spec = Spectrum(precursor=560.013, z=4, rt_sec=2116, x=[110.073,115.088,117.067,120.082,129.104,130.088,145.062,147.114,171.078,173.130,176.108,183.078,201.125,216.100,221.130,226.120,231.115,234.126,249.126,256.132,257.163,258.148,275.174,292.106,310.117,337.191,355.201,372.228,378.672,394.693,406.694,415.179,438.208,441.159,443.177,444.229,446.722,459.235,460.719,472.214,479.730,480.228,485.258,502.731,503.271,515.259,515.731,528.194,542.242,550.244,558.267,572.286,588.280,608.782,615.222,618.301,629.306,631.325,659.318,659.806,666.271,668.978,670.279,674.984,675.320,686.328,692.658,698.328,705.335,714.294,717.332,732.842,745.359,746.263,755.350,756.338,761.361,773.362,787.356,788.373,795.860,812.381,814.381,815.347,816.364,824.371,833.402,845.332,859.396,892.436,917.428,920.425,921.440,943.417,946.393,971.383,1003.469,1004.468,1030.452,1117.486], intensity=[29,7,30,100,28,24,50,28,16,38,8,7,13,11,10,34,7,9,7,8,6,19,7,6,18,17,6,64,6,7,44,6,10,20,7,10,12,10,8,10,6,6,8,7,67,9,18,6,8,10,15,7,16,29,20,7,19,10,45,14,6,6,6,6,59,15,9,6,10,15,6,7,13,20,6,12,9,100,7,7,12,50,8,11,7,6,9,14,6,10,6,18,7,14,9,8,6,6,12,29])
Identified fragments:
m/z 110.073: imm H
m/z 120.082: imm F
m/z 129.104: y1-H2O
m/z 130.088: y1-NH3
m/z 147.114: y1
m/z 173.130: int TV-CO
m/z 201.125: int TV
m/z 221.130: int FT-CO
m/z 226.120: int PQ
m/z 231.115: int FT-H2O
m/z 249.126: int FT
m/z 257.163: y2-H2O
m/z 258.148: y2-NH3
m/z 275.174: y2
m/z 310.117: int HGD
m/z 355.201: y3-NH3
m/z 372.228: y3
m/z 406.694: y7^2
m/z 441.159: int MHGD
m/z 443.177: int SSMH
m/z 472.214: y8^2
m/z 485.258: y4-H2O
m/z 503.271: y4
m/z 515.731: y9^2
m/z 550.244: y10-H2O^2
m/z 608.782: y11^2
m/z 618.301: y5
m/z 675.320: y6
m/z 732.842: y13^2
m/z 773.362: b13-NH3^2
m/z 812.381: y7
m/z 943.417: y8
m/z 1004.468: b8-NH3
m/z 1030.452: y9
m/z 1117.486: y10
Assignment: [Carbamyl]-KMREANFTVSSMHGDMPQK
Estimated probability: 90%
Modified residues: carbamylation on the N-terminus; Chemical formula: C92H149N29O30S3; Bonds covered: 12 of 18; Source protein: Eukaryotic initiation factor 4A-III (EIF4A3, P38919); Location: 296-314; Taxon: Homo sapiens; Neutral mass: 2236.023 Da; Order taken from the database: K1-N6, F7-T8

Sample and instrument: The analysed material came from Homo sapiens. Precursors were fragmented using HCD.